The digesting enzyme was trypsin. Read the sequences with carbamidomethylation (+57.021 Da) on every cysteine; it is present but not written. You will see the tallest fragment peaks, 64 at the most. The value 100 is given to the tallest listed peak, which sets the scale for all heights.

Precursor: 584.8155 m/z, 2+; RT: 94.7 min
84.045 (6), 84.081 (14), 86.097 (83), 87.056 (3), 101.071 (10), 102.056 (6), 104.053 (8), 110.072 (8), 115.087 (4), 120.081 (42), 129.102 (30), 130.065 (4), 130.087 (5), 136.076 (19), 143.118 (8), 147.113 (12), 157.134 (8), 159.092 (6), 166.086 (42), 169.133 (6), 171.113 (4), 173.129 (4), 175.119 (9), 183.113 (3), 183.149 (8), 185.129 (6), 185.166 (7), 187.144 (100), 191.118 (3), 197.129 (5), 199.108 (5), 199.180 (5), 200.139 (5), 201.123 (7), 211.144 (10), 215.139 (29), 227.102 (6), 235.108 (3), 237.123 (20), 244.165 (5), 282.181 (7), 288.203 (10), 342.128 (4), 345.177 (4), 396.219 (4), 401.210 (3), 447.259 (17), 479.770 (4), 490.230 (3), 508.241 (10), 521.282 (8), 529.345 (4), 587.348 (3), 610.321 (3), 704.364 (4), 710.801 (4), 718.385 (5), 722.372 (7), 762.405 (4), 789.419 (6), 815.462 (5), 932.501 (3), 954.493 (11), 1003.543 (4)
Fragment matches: 166.086 -> y1+, 237.123 -> y2+, 447.259 -> y4+, 610.321 -> y5+, 954.493 -> y8+, 215.139 -> b2+, 722.372 -> b6+, 932.501 -> b8+, 1003.543 -> b9+, 197.129 -> b2-H2O+, 704.364 -> b6-H2O+, 401.210 -> b7-H2O++, 187.144 -> a2+, 157.134 -> int. LA-CO, 183.149 -> int. PL-CO, 185.129 -> int. LA, 211.144 -> int. PL, 282.181 -> int. PLA, 345.177 -> int. TDK, 508.241 -> int. TDKY, 84.081 -> immonium K-NH3, 86.097 -> immonium L/I, 120.081 -> immonium F, 136.076 -> immonium Y
Match: TLTDKYPLAF
Estimated confidence: high
Formula: C56H85N11O16
Calculated mass: 1167.6176 Da
Mass error: -1.0 ppm
Share of listed intensity explained: 65%
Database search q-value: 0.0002
Observed mass: 1167.616 Da